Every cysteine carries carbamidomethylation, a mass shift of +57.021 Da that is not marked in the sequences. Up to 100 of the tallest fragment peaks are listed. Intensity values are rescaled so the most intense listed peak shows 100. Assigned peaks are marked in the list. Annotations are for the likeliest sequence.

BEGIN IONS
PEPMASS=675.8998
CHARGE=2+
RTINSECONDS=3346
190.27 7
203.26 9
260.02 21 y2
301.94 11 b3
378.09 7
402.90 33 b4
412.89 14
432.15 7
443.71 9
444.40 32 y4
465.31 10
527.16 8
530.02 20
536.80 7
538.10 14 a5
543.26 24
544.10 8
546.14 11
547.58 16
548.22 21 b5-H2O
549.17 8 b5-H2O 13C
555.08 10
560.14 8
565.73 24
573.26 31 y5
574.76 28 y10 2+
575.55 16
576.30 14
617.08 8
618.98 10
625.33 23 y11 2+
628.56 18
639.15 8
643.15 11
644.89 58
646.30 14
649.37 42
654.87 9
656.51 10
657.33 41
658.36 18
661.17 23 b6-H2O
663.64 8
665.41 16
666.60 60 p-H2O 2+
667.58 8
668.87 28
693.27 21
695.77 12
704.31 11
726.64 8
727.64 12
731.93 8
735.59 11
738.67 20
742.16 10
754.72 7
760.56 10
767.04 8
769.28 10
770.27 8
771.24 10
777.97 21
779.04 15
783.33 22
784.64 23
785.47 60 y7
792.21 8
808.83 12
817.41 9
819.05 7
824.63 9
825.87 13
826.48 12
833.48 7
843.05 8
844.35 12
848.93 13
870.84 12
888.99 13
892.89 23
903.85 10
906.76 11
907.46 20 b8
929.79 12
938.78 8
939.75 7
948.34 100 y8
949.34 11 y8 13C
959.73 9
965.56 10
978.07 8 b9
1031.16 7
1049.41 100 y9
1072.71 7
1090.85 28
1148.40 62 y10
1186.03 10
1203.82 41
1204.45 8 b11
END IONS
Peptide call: TTVTYLVEAILK (99%)
Mods: none
Elemental formula: C63H107N13O19
Calculated monoisotopic mass: 1349.7806 Da
Precursor mass error: +3.3 ppm
Share of listed intensity explained: 38%
Backbone bonds with an ion: 10 of 11
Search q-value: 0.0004

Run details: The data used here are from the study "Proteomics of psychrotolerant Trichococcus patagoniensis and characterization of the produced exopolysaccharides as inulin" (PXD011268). The sample was obtained from Trichococcus patagoniensis. Sample conditions: strain: DSM 18806T; material: cells; treatment: growth at 30 °C; extract: French press lysate, in-gel tryptic digest; fraction: gel slice b. The proteins underwent trypsin digestion. The instrument in this experiment was LTQ Orbitrap; ions were fragmented by CID. Low-resolution MS/MS; allow 0.5 m/z on fragment masses.